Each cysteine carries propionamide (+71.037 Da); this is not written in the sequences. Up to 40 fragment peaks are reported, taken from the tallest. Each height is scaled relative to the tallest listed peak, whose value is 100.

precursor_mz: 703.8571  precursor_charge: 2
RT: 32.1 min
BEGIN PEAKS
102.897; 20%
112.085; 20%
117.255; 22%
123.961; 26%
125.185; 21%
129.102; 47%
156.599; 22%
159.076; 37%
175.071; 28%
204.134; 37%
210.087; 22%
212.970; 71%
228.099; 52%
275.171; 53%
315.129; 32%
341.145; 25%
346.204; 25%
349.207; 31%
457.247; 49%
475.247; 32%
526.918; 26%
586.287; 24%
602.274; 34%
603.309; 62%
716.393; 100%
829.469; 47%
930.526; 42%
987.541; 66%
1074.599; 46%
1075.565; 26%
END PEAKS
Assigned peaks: 204.134: y2, 275.171: y3, 346.204: y4, 475.247: y5, 603.309: y6, 716.393: y7, 829.469: y8, 930.526: y9, 987.541: y10, 159.076: b2, 129.102: y1-H2O, 457.247: y5-H2O, 586.287: y6-NH3, 228.099: b3-H2O, 315.129: b4-H2O, 175.071: internal SS
Likeliest peptide: ASSSSGTIIQEAAGK (confidence 0.99)
PTMs: none
Formula: C57H99N17O24
Error: -3.7 ppm
Intensity explained: 64%
Cleavages seen: 10 of 14
Neutral mass: 1405.700 Da
Order taken from the database: A1-S2, G14-K15

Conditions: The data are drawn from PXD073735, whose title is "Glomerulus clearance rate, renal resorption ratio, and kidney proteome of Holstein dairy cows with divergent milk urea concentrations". Biological source: Bos taurus. Recorded for this sample: strain: German Holstein; material: kidney cortex and medulla; medium: total mixed ration, 15% crude protein. For digestion, trypsin was used. Which instrument? Q Exactive HF.